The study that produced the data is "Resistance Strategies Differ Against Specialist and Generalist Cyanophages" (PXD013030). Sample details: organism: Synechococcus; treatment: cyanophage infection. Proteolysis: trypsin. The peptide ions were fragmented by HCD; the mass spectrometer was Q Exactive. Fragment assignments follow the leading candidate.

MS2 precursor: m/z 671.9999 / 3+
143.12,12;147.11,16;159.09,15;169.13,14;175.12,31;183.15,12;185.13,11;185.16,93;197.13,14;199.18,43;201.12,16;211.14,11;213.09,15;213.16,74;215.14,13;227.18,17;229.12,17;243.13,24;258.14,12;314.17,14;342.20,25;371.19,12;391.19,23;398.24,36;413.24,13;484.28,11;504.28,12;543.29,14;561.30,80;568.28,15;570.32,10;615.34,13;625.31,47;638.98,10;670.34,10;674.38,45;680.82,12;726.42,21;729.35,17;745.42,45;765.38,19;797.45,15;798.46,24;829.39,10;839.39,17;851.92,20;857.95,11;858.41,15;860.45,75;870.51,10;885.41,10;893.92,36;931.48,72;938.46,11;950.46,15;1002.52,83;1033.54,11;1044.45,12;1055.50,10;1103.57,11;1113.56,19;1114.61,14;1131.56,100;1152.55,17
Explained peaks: y1 +R (175.12); y9 (1055.50); y10 +P (1152.55); y11^2 +P (625.31); y15^2 (851.92); y15^3 (568.28); y17^3 +PD (638.98); b2 +VP (197.13); b7 (765.38); y8-18 (950.46); y12-17^2 (680.82); b4-18 (391.19); b5-18 (504.28); a2 (169.13); imm W (159.09)
Interpretation: VPDPIDQPPSGGDWLQHR (confidence 90%)
Molecular formula: C89H132N26O28
Theoretical neutral mass: 2012.9704 Da
Error: +3.7 ppm
Share of listed intensity explained: 17%
Bonds covered: 7 of 17
Precursor neutral mass: 2012.978 Da
Order not shown by the fragments: P4-Q7, S10-H17